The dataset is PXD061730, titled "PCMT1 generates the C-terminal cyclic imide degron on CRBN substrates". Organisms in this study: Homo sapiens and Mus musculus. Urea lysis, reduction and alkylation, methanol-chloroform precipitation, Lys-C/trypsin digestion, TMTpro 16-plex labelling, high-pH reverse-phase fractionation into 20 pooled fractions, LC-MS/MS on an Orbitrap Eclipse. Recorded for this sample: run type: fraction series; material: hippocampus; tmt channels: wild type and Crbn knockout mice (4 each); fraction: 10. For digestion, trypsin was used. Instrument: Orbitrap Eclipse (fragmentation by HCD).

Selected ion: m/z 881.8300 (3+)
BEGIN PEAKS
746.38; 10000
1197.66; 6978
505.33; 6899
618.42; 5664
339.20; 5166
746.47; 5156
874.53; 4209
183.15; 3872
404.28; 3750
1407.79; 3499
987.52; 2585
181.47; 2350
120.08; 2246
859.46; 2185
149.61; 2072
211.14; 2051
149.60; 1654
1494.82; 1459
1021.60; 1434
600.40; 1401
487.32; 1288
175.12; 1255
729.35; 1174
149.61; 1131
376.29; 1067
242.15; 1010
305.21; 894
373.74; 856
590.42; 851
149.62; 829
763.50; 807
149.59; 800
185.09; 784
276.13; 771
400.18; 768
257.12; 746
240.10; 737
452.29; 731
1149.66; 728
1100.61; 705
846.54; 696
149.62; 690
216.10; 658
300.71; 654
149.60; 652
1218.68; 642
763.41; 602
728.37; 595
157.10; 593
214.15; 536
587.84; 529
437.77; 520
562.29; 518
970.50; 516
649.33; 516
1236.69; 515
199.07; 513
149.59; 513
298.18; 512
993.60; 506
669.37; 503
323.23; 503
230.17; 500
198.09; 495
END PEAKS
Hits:
- (tmtpro)-VTIQQFQSPLPIQIPSSQATR, 99%
Modified residues: a TMTpro tag on the N-terminus
Precursor error: -1.3 ppm
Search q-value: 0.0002
Labelled peaks:
BEGIN PEAKS
746.38; 10000 y7
1197.66; 6978 y11
505.33; 6899 b2
618.42; 5664 b3
339.20; 5166 int. PIQ
746.47; 5156 b4
874.53; 4209 b5
183.15; 3872 int. PL-CO
404.28; 3750 b1
1407.79; 3499 y13
987.52; 2585 y9
181.47; 2350 ?
120.08; 2246 immonium F
859.46; 2185 y8
149.61; 2072 ?
211.14; 2051 int. PL
149.60; 1654 ?
1494.82; 1459 y14
1021.60; 1434 b6
600.40; 1401 b3-H2O
487.32; 1288 b2-H2O
175.12; 1255 y1
729.35; 1174 y7-NH3
149.61; 1131 ?
376.29; 1067 a1
242.15; 1010 int. IQ
305.21; 894 whole tag
373.74; 856 ?
590.42; 851 a3
149.62; 829 ?
763.50; 807 ?
149.59; 800 ?
185.09; 784 int. SP
276.13; 771 int. QF
400.18; 768 int. PSSQ
257.12; 746 int. QQ
240.10; 737 ?
452.29; 731 int. LPIQ
1149.66; 728 b7
1100.61; 705 y10
846.54; 696 a5
149.62; 690 ?
216.10; 658 int. QS
300.71; 654 ?
149.60; 652 ?
1218.68; 642 b8-H2O
763.41; 602 ?
728.37; 595 y7-H2O
157.10; 593 int. SP-CO
214.15; 536 int. IQ-CO
587.84; 529 ?
437.77; 520 ?
562.29; 518 y5
970.50; 516 y9-NH3
649.33; 516 y6
1236.69; 515 b8
199.07; 513 ?
149.59; 513 ?
298.18; 512 int. SPL
993.60; 506 a6
669.37; 503 ?
323.23; 503 ?
230.17; 500 ?
198.09; 495 int. QS-H2O
END PEAKS